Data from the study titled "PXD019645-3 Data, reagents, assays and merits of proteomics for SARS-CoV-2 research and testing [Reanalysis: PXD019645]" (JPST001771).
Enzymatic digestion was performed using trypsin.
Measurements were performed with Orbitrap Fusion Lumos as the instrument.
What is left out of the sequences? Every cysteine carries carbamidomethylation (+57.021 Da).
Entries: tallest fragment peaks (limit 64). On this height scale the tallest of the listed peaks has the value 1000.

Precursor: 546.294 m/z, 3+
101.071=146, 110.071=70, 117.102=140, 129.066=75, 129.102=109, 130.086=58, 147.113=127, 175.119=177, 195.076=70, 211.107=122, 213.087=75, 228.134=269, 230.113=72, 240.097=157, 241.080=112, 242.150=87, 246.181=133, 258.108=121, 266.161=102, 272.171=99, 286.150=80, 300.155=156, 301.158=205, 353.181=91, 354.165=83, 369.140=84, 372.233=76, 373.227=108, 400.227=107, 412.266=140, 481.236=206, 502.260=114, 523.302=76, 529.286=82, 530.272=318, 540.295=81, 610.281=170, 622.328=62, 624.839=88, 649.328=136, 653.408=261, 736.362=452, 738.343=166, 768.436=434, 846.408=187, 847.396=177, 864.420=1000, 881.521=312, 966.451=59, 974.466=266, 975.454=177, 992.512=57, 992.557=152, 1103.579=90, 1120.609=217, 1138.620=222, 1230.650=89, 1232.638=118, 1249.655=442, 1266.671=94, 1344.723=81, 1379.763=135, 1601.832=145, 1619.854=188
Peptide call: QELQEQLDLQHKK (prob. 99%)
Formula: C70H117N21O24
Explained intensity: 44%
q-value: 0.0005
Measured neutral mass: 1635.860 Da
Ions assigned: y(10)-17 = 1249.655; y(6) = 768.436; y(7) = 881.521; y(5) = 653.408; y(9) = 1138.620; y(9)-18 = 1120.609; b(4)-18 = 481.236; b(5)-18 = 610.281; b(6)-18 = 738.343; b(2)-18 = 240.097; y(8)-17 = 992.557; a(1) = 101.071; y(3) = 412.266; y(11) = 1379.763; y(1) = 147.113; b(2) = 258.108; b(2)-17 = 241.080; y(1)-18 = 129.102; internal HK = 266.161; y(10) = 1266.671; b(3)-18 = 353.181; y(10)-18^2 = 624.839; internal LQ = 242.150; b(3)-17 = 354.165; y(4)-17 = 523.302; a(2) = 230.113; Imm-H = 110.071; b(8)-18 = 966.451; y(1)-17 = 130.086
Likely interfering peptide: VQQSFETPR, 2+, precursor 546.28. Ions: y(1) = 175.119; b(2) = 228.134; y(2) = 272.171; y(4) = 502.260; y(5) = 649.328; y(6) = 736.362; y(7) = 864.420